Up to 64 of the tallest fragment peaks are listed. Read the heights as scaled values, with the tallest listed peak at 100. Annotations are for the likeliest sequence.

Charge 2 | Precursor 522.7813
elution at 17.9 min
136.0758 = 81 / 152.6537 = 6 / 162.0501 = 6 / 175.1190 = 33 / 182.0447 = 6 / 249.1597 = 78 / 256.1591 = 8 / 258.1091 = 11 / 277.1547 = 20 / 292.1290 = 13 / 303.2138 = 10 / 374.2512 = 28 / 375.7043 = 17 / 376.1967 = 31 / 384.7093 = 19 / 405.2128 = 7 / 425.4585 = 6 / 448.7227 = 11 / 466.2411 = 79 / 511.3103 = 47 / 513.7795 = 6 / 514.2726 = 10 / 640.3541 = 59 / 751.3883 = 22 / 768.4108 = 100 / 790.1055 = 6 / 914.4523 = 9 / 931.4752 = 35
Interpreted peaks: 175.1190: y_1 | 303.2138: y_2 | 374.2512: y_3 | 511.3103: y_4 | 256.1591: y_4^2+ | 640.3541: y_5 | 768.4108: y_6 | 384.7093: y_6^2+ | 931.4752: y_7 | 466.2411: y_7^2+ | 277.1547: b_2 | 405.2128: b_3 | 751.3883: y_6-NH3 | 375.7043: y_6-H2O^2+ | 376.1967: y_6-NH3^2+ | 914.4523: y_7-NH3 | 249.1597: a_2 | 513.7795: p-H2O^2+ | 514.2726: p-NH3^2+ | 258.1091: internal QE | 292.1290: internal YQ | 136.0758: imm. Y
Candidate peptides: {"LYQEHAKR": "very high, 99%"}
Modifications: none
Backbone bonds with an ion: 7 of 7
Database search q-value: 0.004
Taxon: Homo sapiens

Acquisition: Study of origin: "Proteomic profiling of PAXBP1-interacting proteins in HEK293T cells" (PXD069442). Organism: Homo sapiens. Sample conditions: strain: HEK293T; material: cells; extract: in-gel tryptic digest of gel slices. Protein digestion was performed with trypsin. Spectra were acquired by HCD fragmentation; the instrument was Orbitrap Fusion.